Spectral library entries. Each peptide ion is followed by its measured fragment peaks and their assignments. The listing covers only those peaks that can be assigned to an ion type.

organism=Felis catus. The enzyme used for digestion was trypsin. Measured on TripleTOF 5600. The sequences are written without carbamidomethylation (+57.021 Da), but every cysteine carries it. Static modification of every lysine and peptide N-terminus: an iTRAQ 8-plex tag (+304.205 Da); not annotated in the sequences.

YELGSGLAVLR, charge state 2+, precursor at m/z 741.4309
(1481.857, 999) [p], (885.551, 192) [y9], (1014.598, 182) [y10], (772.469, 159) [y8], (468.272, 145) [b1],
(597.315, 129) [b2], (175.120, 117) [y1], (1095.597, 58) [b8], (440.282, 47) [a1], (710.396, 42) [b3],
(1024.574, 39) [b7], (305.210, 36) [whole tag], (911.465, 35) [b6], (628.417, 34) [y6], (271.176, 29) [y2-NH3],
(996.579, 28) [y10-H2O], (288.204, 25) [y2], (715.448, 20) [y7], (1194.672, 19) [b9], (458.307, 18) [y4],
(158.093, 16) [y1-NH3], (569.328, 16) [a2], (854.453, 16) [b5]
Assignment confidence: near certain, 99%

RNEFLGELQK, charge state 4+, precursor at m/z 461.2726
(1150.618, 999) [b7], (451.317, 946) [y1], (704.398, 824) [b3], (851.473, 596) [b4], (305.210, 590) [whole tag],
(676.402, 467) [a3], (1122.619, 463) [a7], (562.350, 411) [y2-NH3], (964.547, 375) [b5], (823.468, 328) [a4],
(1021.577, 250) [b6], (687.373, 210) [b3-NH3], (579.376, 206) [y2], (936.558, 202) [a5], (834.438, 173) [b4-NH3],
(102.056, 147) [imm E], (101.071, 134) [imm Q], (558.327, 95) [b2-NH3]
Assignment confidence: near certain, 99%

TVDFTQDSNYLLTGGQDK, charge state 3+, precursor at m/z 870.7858
(620.353, 999) [b3], (808.445, 647) [y5], (136.076, 629) [imm Y], (1475.688, 584) [b10], (451.315, 527) [y1],
(767.422, 506) [b4], (505.324, 454) [b2], (909.493, 448) [y6], (566.339, 358) [y2], (1022.572, 353) [y7],
(1312.646, 306) [b9], (1111.557, 271) [b7], (996.523, 263) [b6], (406.255, 257) [b1], (305.210, 243) [whole tag],
(868.475, 238) [b5], (751.429, 138) [y4], (345.141, 117) [TQD internal], (739.431, 107) [a4], (487.312, 100) [b2-H2O],
(230.115, 97) [TQ internal], (1198.604, 92) [b8], (850.466, 89) [b5-H2O]
Assignment confidence: near certain, 99%